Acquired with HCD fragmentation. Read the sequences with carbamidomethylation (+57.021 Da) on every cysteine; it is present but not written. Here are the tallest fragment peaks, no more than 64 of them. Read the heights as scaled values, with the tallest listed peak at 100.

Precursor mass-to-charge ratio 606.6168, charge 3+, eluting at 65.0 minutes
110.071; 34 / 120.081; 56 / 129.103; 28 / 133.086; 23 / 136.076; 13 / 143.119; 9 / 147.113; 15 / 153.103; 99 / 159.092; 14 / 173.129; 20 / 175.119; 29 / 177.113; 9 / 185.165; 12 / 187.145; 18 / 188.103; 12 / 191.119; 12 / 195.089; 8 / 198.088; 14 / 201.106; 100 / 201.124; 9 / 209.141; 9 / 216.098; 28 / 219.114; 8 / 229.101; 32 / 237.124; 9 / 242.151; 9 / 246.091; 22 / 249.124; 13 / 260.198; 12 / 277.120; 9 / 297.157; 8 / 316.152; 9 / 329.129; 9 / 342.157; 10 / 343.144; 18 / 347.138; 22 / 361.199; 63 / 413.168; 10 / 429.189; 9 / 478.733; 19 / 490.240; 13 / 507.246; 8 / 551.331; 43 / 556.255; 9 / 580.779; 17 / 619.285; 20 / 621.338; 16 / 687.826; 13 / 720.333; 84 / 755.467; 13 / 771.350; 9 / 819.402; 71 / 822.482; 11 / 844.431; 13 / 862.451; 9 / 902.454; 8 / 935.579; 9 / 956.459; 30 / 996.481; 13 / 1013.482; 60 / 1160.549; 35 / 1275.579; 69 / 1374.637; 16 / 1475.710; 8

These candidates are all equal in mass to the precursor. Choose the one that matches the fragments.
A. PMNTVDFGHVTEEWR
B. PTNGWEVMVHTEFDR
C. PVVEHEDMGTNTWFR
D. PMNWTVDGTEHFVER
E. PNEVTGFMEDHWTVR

PMNTVDFGHVTEEWR, listed as A. Tally of matched b and y ions: 17 for A, 3 for B, 1 for C, 4 for D and 1 for E.

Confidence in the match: 0.99
Fragment assignments:
175.12 y1 +R
361.20 y2 +W
490.24 y3 +E
619.29 y4 +E
720.33 y5 +T
819.40 y6 +V
956.46 y7 +H
478.73 y7++
1013.48 y8 +G
507.25 y8++
1160.55 y9 +F
580.78 y9++
1275.58 y10 +D
1374.64 y11 +V
687.83 y11++
229.10 b2 +PM
343.14 b3 +N
201.11 a2
173.13 int. TV-CO
188.10 int. NT-CO
195.09 int. GH
198.09 int. NT-H2O
201.12 int. TV
216.10 int. NT
246.09 int. MN
316.15 int. TVD
329.13 int. MNT-H2O
342.16 int. FGH
347.14 int. MNT
110.07 imm(H)
120.08 imm(F)
159.09 imm(W)